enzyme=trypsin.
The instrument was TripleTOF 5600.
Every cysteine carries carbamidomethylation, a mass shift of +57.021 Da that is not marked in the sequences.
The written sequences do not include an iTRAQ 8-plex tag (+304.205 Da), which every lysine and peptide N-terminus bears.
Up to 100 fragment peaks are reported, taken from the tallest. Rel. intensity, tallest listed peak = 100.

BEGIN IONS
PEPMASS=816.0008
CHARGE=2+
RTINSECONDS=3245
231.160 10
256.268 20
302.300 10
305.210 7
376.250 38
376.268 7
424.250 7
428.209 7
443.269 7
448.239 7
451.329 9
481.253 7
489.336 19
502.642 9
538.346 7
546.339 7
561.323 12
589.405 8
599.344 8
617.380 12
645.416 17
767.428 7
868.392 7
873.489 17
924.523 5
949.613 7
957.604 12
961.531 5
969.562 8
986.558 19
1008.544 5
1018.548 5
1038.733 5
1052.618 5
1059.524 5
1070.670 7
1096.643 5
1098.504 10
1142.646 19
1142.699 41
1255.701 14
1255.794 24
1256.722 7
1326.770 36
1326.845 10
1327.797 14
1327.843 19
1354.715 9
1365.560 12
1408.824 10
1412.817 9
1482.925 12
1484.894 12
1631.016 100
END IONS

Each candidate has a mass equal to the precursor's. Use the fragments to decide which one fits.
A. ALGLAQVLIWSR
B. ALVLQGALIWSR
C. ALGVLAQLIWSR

C, sequence ALGVLAQLIWSR.

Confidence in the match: firm, 99%
Annotated peaks:
mz,ion
305.210,cleaved tag
376.250,b1+
448.239,y3+
489.336,b2+
561.323,y4+
645.416,b4+
873.489,y7+
957.604,b7+
969.562,y8-NH3+
1070.670,b8+
1142.646,y10+